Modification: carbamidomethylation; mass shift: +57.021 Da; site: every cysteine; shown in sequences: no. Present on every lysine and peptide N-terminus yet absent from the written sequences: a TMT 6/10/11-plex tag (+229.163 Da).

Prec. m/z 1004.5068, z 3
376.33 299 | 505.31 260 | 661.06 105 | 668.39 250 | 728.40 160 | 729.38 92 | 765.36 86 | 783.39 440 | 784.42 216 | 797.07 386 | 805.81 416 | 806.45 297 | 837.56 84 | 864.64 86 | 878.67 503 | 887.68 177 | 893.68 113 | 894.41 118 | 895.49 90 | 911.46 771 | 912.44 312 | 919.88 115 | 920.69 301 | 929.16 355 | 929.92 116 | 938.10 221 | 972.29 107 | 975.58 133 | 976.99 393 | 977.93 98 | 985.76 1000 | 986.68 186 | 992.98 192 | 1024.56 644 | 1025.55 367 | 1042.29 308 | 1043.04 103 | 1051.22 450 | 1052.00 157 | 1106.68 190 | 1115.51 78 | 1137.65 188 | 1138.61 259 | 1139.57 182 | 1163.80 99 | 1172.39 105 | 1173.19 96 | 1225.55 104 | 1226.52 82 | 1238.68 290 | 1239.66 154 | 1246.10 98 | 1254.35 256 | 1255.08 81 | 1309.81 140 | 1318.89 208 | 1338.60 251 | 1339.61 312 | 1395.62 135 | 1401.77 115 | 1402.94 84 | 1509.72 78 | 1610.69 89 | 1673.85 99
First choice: AVEAQSCYSLGNTYTLLQDYEK
Probability correct: 99%
PTMs: only the fixed ones
Elemental formula: C127[13C]8H209N29[15N]2O44S
Monoisotopic mass: 3010.4999 Da
Error: -0.5 ppm
Explained intensity: 74%
Bond coverage: 16 of 21
Stretches of unproven order: A1-Q5, S6-C7
Annotated peaks: 376.33 y1, 505.31 y2, 668.39 y3, 783.39 y4, 911.46 y5, 1024.56 y6, 1137.65 y7, 1238.68 y8, 1401.77 y9, 1673.85 y12, 837.56 y12(2+), 728.40 b5, 975.58 b7, 1138.61 b8, 1225.55 b9, 1338.60 b10, 1395.62 b11, 1509.72 b12, 1610.69 b13, 805.81 b13(2+), 887.68 b14(2+), 938.10 b15(2+), 1051.22 b17(2+), 1115.51 b18(2+), 1254.35 b20(2+), 1318.89 b21(2+), 765.36 y4-H2O, 797.07 b13-H2O(2+), 878.67 b14-H2O(2+), 985.76 b16-H2O(2+), 1042.29 b17-H2O(2+), 1163.80 b19-H2O(2+), 1309.81 b21-H2O(2+), 894.41 y5-NH3 or y13(2+), 729.38 b5 iso1, 784.42 y4 iso1, 912.44 y5 iso1, 1025.55 y6 iso1, 1139.57 b8 iso1, 1226.52 b9 iso1, 1239.66 y8 iso1, 1402.94 y9 iso1

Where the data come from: Sample source (organism): Homo sapiens. The sample: fraction: 5. Digestion protease: trypsin. Instrument and fragmentation method: Orbitrap Fusion Lumos, CID. Fragment m/z values are accurate only to about 0.5.